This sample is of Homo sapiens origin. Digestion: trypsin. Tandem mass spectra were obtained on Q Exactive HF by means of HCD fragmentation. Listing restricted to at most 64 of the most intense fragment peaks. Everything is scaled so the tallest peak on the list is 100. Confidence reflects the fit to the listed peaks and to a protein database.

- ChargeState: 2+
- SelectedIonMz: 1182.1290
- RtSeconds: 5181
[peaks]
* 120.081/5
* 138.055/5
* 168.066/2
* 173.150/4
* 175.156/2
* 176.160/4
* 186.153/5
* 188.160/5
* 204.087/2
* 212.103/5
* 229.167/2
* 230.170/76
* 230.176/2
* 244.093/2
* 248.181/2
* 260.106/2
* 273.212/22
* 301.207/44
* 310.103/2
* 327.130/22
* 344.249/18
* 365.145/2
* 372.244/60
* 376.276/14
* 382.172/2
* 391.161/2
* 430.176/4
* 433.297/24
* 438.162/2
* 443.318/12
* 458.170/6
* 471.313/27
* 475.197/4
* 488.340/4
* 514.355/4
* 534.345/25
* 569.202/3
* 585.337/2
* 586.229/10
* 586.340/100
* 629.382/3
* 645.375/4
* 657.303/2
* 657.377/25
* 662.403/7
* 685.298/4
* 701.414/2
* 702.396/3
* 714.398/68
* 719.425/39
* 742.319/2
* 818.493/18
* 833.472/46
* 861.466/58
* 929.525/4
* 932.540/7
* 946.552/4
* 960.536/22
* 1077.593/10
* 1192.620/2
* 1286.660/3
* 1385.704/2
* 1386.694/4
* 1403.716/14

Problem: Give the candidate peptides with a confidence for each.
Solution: [TMT6plex]-AAVDAGFVPNDMQVGQTGK[TMT6plex] (99%)

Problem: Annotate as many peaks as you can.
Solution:
mz,ion
120.081,immonium F
212.103,int. PN
230.170,intact tag
244.093,int. DAG
260.106,int. MQ
273.212,a1
301.207,b1
327.130,int. PND
344.249,a2
372.244,b2
376.276,y1
391.161,int. DAGF
433.297,y2
443.318,a3
458.170,int. PNDM
471.313,b3
534.345,y3
586.229,int. PNDMQ
586.340,b4
629.382,a5
645.375,y4-NH3
657.377,b5
662.403,y4
685.298,int. PNDMQV
701.414,y5-H2O
702.396,y5-NH3
714.398,b6
719.425,y5
818.493,y6
833.472,a7
861.466,b7
929.525,y7-NH3
932.540,a8
946.552,y7
960.536,b8
1077.593,y8
1192.620,y9
1286.660,b11
1385.704,y11-H2O
1386.694,y11-NH3
1403.716,y11

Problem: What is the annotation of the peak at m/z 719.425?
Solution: You are looking at y5 at m/z 719.425, which corresponds to the last 5 residues (GQTGK), charge 1+.

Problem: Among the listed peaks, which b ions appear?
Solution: b1, b2, b3, b4, b5, b6, b7, b8 and b11.

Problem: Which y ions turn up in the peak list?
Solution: y1, y2, y3, y4, y5, y6, y7, y8, y9 and y11.

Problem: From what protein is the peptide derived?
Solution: Electron transfer flavoprotein subunit alpha, mitochondrial (ETFA, P13804), residues 250 to 268.